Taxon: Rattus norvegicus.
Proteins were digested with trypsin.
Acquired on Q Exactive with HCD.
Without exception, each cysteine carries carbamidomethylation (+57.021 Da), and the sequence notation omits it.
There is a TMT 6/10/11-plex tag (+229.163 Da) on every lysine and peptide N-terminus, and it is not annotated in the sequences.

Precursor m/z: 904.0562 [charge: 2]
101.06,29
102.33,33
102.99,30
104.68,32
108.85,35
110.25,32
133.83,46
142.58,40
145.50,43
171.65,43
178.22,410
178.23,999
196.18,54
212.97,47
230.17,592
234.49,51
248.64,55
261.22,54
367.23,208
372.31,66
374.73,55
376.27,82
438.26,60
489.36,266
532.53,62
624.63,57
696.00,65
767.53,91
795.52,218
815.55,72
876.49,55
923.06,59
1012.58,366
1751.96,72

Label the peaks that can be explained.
[(376.27, "y1+ +K"), (489.36, "y2+ +L"), (1012.58, "y7+"), (367.23, "b1+ +H"), (438.26, "b2+ +A"), (795.52, "b3+ +K"), (767.53, "a3+"), (230.17, "tag ion")]

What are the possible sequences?
HAKPPDVDLK - very strong

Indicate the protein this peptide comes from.
Calmegin (Clgn, D3ZFS2), residues 209 to 218.

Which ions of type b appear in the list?
b1, b2 and b3.

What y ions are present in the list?
y1, y2 and y7.

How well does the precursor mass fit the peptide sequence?
Theoretical m/z 904.0559; mass error +0.4 ppm.